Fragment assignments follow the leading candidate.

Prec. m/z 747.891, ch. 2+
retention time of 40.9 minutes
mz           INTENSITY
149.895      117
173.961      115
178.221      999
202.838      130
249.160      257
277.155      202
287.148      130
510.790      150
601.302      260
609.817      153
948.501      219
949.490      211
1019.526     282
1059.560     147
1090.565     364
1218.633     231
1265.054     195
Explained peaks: 948.50 y7, 1019.53 y8, 1090.57 y9, 1218.63 y10, 609.82 y10²⁺, 277.16 b2, 601.30 y10-NH3²⁺, 249.16 a2
Proposed sequence: YIQAAC(+57.02)K(+114.04)TGQIK
Match confidence: 0.50
Alternatives: YIQAAC(+57.02)KTGQIK(+114.04), 0.40
Localization is not certain.
Observed mass: 1493.767 Da

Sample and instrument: This one is from Homo sapiens. Recorded for this sample: strain: HEK293T; material: cells; genotype: mysterin RING finger mutant (H4014N) overexpression; extract: K-ε-GG ubiquitin remnant peptide enrichment. Digestion protease: trypsin. Spectra from Orbitrap Fusion Lumos, fragmentation method HCD.